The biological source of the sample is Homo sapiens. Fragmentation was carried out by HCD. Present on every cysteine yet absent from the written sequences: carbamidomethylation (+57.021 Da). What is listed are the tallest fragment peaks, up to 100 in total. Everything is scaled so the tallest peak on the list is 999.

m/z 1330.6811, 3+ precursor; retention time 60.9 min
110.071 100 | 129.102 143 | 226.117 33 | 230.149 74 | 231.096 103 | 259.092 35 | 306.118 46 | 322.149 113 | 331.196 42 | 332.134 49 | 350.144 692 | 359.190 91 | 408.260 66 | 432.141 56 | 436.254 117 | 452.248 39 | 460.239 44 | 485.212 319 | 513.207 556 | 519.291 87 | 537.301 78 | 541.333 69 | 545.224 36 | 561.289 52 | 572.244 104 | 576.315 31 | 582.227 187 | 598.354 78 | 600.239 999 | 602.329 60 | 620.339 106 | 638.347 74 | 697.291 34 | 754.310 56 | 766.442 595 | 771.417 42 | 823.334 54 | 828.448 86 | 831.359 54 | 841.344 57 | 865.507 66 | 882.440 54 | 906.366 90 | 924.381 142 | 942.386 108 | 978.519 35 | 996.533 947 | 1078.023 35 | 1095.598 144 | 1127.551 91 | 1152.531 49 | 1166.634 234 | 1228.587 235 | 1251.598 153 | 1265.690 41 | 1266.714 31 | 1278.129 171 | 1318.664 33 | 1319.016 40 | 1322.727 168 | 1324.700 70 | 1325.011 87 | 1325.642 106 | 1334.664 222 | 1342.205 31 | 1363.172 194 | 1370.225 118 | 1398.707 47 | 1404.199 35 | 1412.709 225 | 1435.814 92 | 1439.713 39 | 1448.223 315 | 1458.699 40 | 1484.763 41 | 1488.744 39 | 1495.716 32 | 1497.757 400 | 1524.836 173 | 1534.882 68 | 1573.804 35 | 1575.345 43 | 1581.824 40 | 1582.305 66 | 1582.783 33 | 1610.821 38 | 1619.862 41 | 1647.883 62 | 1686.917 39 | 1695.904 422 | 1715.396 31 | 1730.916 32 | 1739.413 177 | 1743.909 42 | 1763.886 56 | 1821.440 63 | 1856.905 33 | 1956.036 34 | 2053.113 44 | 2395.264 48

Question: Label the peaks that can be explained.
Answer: y2 +PD = 231.096, y3 +K = 359.190, y4 +T = 460.239, y5 +T = 561.289, y7 +PL = 771.417, y8 +G = 828.448, y10 +PA = 996.533, y11 +V = 1095.598, y12 +A = 1166.634, y13 +V = 1265.690, y14 +G = 1322.727, y15 +L = 1435.814, y16 +V = 1534.882, y26++ = 1370.225, y29++ +PLV = 1524.836, y30++ +T = 1575.345, y33++ +PGS = 1695.904, y34++ +S = 1739.413, b3 +(pyro)-QTH = 350.144, b4 +Y = 513.207, b5 +S = 600.239, b6 +P = 697.291, b7 +G = 754.310, b8 +S = 841.344, b9 +T = 942.386, b11 +PL = 1152.531, b12 +V = 1251.598, b16 = 1763.886, b16++ = 882.440, b19++ +PYM = 1078.023, b20++ +V = 1127.551, b22++ +SD = 1228.587, b23++ +V = 1278.129, b24++ +L = 1334.664, b25++ +G = 1363.172, b26++ +V = 1412.709, b27++ +A = 1448.223, b28++ +V = 1497.757, b30++ +PA = 1581.824, b33++ +GPL = 1715.396, y10-H2O = 978.519, y33-H2O++ = 1686.917, y34-NH3++ = 1730.916, b3-H2O = 332.134, b5-H2O = 582.227, b8-H2O = 823.334, b9-H2O = 924.381, b24-H2O++ = 1325.642, b26-NH3++ = 1404.199, b27-NH3++ = 1439.713, b28-H2O++ = 1488.744, a3 = 322.149, a4 = 485.212, a5 = 572.244, prec-H2O+++ = 1324.700, prec-NH3+++ = 1325.011, int PAG = 226.117, int TK = 230.149, int TTK = 331.196, int PAGPL = 436.254, int PAGPLT = 537.301, int PLTTK = 541.333, immonium H = 110.071

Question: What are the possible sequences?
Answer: (pyro)-QTHYSPGSTPLVGWLRPYMVSDVLGVAVPAGPLTTKPD 99%